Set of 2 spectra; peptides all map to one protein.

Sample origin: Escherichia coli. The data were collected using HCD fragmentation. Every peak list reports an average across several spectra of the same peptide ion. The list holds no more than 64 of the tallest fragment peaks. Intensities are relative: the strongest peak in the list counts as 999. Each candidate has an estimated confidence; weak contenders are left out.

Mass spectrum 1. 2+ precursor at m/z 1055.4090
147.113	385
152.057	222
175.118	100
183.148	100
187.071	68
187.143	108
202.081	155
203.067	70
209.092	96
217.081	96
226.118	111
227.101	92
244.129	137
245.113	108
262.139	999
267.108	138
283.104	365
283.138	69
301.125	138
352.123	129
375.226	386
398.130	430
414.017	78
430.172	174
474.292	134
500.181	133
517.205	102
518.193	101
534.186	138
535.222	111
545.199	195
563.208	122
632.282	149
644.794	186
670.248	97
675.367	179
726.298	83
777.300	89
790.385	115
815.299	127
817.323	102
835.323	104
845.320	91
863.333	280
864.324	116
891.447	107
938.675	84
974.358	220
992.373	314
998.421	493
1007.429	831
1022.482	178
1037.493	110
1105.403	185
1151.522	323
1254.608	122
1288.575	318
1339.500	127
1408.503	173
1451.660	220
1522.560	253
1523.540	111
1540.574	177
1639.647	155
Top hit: EGNDFYHEM[Oxidation]T[Phospho]DSNVIDK (secure, 99%)
Fragment ions: y2 = 262.139, b4-H2O = 398.130, y3 = 375.226, y1 = 147.113, b3-H2O = 283.104, b8 = 992.373, b7 = 863.333, b8-H2O = 974.358, b5-H2O = 545.199, y6 = 675.367, int YHE = 430.172, y2-H2O = 244.129, y4 = 474.292, b5 = 563.208, b7 M+1 = 864.324, a5 = 535.222, y2-NH3 = 245.113, b7-H2O = 845.320, b2 = 187.071

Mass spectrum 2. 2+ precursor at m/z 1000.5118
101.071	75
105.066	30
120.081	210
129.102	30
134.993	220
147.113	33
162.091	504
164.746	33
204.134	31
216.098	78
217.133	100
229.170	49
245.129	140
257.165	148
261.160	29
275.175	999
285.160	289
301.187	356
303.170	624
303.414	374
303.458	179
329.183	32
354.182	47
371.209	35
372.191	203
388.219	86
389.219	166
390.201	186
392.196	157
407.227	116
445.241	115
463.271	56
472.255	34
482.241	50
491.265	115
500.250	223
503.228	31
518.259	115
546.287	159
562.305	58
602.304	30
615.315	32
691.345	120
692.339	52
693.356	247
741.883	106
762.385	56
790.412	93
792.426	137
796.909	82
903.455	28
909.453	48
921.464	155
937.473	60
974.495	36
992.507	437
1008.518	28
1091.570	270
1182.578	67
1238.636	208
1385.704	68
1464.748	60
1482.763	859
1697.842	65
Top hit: [Acetyl]-FLSQPFFVAEVFTGSPGK (secure, 99%)
Fragment ions: a2 = 275.175, y14 = 1482.763, b2 = 303.170, a1 = 162.091, y10 = 992.507, y3 = 301.187, b2-H2O = 285.160, y11 = 1091.570, y7 = 693.356, b4-H2O = 500.250, Imm-F = 120.081, y12 = 1238.636, b3-H2O = 372.191, b3 = 390.201, y6 = 546.287, int PFF = 392.196, y9 = 921.464, int PF = 245.129, y8 = 792.426, int PFFVAE = 691.345, int PFFV = 491.265, b4 = 518.259, y5 = 445.241, y14++ = 741.883, int PF-CO = 217.133, y4 = 388.219, y15-H2O++ = 796.909, int SQ = 216.098, Imm-Q = 101.071, y13 = 1385.704, y16 = 1697.842, y14-H2O = 1464.748, int PFFVA = 562.305, b6 = 762.385, int PFFVAE M+1 = 692.339, b7 = 909.453, y10-H2O = 974.495, y1 = 147.113, b5 = 615.315, int LSQ = 329.183, y2 = 204.134, y1-H2O = 129.102, y9-H2O = 903.455, b8 = 1008.518

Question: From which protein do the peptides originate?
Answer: ATP synthase subunit beta (atpD, P0ABB4).

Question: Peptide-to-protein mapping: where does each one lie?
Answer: EGNDFYHEMTDSNVIDK (186-202), FLSQPFFVAEVFTGSPGK (400-417).

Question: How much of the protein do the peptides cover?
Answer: Together they cover 35 out of 460 residues (8%).